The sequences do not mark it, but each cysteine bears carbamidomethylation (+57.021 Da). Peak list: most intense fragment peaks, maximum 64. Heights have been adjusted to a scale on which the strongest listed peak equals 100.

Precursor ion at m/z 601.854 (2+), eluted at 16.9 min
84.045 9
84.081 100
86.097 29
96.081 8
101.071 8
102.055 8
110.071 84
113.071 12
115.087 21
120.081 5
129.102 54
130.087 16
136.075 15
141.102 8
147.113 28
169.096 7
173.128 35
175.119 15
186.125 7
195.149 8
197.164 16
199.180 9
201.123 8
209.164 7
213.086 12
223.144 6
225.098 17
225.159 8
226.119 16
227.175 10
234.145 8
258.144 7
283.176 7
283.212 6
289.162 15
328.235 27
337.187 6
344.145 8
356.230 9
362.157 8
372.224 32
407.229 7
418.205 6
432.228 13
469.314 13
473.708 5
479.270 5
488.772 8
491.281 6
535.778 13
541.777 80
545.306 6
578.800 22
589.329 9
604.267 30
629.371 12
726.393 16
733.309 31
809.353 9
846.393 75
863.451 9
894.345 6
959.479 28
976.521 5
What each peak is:
* 84.081 = imm(K-NH3)
* 86.097 = imm(L/I)
* 110.071 = imm(H)
* 129.102 = y1-H2O
* 130.087 = y1-NH3
* 147.113 = y1
* 199.180 = a2
* 209.164 = b2-H2O
* 227.175 = b2
* 432.228 = y8^2
* 479.270 = b9^2
* 488.772 = y9^2
* 545.306 = y10^2
* 589.329 = y6
* 726.393 = y7
* 863.451 = y8
* 976.521 = y9
Top hit: ILLHHAANSVK - 99%
Elemental formula: C54H91N17O14
Calculated monoisotopic mass: 1201.6931 Da
Intensity explained: 36%
Backbone bonds with an ion: 7 of 10
Protein: Succinate-semialdehyde dehydrogenase, mitochondrial (ALDH5A1, P51649)
Organism: Homo sapiens
Measured neutral mass: 1201.693 Da
Order not shown by the fragments: A6-S9

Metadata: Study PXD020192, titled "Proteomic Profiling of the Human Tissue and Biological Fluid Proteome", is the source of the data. Biological source: Homo sapiens. Experimental condition: material: medulla oblongata; clinical group: normal. Digestion was done with trypsin. The mass spectrometer used was Q Exactive HF, with HCD as the fragmentation method.